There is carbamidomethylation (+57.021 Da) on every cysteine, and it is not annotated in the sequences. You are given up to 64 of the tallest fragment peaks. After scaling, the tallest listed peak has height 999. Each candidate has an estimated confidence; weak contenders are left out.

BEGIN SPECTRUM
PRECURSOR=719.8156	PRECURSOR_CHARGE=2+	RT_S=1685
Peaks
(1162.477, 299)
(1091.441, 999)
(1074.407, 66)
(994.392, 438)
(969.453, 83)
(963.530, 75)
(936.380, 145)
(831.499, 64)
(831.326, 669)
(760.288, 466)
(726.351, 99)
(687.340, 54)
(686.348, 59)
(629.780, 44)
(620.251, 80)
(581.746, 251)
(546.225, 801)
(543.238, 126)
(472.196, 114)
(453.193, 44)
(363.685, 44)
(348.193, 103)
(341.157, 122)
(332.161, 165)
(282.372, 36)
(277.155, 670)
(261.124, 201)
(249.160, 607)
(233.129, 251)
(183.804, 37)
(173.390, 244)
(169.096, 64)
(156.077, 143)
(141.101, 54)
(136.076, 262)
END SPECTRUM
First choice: YLAPYAGCAMGQH (confidence 99%)
Modifications: only the fixed ones | Formula: C63H91N17O18S2 | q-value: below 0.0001 | Peptide ends: one end was not made by the enzyme | Order not shown by the fragments: Y1-L2, G7-C8, G11-Q12
Matched peaks: Y immonium (136.08), internal AP-CO (141.10), y1 (156.08), internal AP (169.10), internal PY-CO (233.13), a2 (249.16), internal PY (261.12), b2 (277.16), internal APY (332.16), y3 (341.16), b3 (348.19), y4 (472.20), y5 (543.24), y10(2+) (546.23), y11(2+) (581.75), internal PYAGCA (620.25), y12-NH3(2+) (629.78), y7 (760.29), y8 (831.33), y9 (994.39), y10-NH3 (1074.41), y10 (1091.44), y11 (1162.48)

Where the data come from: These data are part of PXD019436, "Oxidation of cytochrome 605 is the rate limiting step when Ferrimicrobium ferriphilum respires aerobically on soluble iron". Species of origin: Ferrimicrobium acidiphilum DSM 19497. Sample details: run type: fraction series; strain: DSM 19497; material: cells; fraction: basic reverse phase fraction 10. The digest was prepared with trypsin. Data were collected with HCD fragmentation on Orbitrap Fusion.